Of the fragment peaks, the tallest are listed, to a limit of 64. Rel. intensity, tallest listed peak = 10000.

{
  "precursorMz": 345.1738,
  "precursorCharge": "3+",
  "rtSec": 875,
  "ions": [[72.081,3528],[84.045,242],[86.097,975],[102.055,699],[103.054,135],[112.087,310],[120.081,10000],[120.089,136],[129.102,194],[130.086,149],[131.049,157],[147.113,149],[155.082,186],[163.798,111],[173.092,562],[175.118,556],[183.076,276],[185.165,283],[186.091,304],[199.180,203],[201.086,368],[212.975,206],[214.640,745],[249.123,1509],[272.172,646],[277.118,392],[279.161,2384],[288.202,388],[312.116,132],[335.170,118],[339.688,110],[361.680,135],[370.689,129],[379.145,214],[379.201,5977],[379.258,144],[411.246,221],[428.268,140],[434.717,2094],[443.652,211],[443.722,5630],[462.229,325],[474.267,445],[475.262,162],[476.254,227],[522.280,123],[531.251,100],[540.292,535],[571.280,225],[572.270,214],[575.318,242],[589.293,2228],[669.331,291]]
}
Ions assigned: 84.045 -> immonium E-H2O, 102.055 -> immonium E, 112.087 -> immonium R-NH3, 120.081 -> immonium F, 173.092 -> int. EA-CO, 175.118 -> y1+, 183.076 -> int. EA-H2O, 201.086 -> int. EA, 214.640 -> y3++, 249.123 -> a2+, 272.172 -> y2+, 277.118 -> b2+, 279.161 -> y4++, 335.170 -> y5-NH3++, 370.689 -> y6-NH3++, 379.201 -> y6++, 411.246 -> y3-NH3+, 428.268 -> y3+, 434.717 -> y7-H2O++, 443.722 -> y7++, 540.292 -> y4-NH3+, 669.331 -> y5-NH3+
ID: FEAEERPR
Certainty: 99%
PTMs: none
Molecular formula: C44H68N14O15
Theoretical neutral mass: 1032.4989 Da
Error: +0.7 ppm
Cleavages seen: 6 of 7
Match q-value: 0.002
Protein: Peroxiredoxin-4 (PRDX4, Q9BGI2)

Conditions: The sample originates from Bos taurus. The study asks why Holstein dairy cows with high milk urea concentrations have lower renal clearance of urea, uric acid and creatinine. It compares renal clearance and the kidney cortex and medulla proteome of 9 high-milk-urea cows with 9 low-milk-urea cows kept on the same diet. Sample details: strain: German Holstein; material: kidney cortex and medulla; medium: total mixed ration, 15% crude protein. The proteins had been digested by trypsin. The measurements were made on Q Exactive HF.